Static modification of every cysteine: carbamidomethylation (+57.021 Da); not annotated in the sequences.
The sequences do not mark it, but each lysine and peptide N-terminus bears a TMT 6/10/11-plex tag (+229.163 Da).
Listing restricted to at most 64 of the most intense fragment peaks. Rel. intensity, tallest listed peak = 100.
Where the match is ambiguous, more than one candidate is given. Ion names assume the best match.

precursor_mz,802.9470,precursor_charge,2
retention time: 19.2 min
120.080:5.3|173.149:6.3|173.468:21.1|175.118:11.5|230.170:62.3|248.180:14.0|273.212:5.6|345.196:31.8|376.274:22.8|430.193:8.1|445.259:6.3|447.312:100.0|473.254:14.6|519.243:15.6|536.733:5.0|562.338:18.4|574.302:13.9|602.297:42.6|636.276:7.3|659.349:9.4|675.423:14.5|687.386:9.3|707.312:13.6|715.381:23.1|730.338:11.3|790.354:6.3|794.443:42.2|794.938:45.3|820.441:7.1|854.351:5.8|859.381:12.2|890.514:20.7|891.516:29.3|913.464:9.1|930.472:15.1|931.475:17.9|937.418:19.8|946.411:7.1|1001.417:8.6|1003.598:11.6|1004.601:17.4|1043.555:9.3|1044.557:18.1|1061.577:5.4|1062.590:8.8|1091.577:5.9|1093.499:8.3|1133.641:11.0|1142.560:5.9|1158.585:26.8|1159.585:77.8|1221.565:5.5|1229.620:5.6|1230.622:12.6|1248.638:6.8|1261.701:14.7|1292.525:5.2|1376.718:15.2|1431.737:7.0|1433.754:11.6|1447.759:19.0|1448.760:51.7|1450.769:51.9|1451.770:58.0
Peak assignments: cleaved tag at 230.170 | b1 at 345.196 | y1 at 376.274 | a2 at 445.259 | y2 at 447.312 | b2 at 473.254 | y3 at 562.338 | a3 at 574.302 | b3 at 602.297 | y4 at 675.423 | a4 at 687.386 | b4 at 715.381 | y6 at 890.514 | b6 at 930.472 | b6 13C at 931.475 | y7 at 1003.598 | b7 at 1043.555 | b8 at 1158.585 | b9 at 1229.620
Match: DQELSQLDAK
How sure: 0.99
Modified residues: only the fixed ones
Mass error: -1.8 ppm
Explained intensity: 39%
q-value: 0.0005
Protein: Uncharacterized protein (CTHT_0024800, G0S5M5)
Location: 413-422
Neutral mass: 1603.879 Da

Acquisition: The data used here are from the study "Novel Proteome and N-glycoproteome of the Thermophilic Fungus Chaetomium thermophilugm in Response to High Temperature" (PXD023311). organism=Thermochaetoides thermophila. Recorded for this sample: strain: CGMCC 3.17990; material: mycelium; medium: CCM medium; time: 3 days growth; temperature: 30, 50 and 55 °C mixed in one TMT set; fraction: 5. Protease for the digest: trypsin. The fragmentation method was HCD, and the measurements were made on Q Exactive Plus.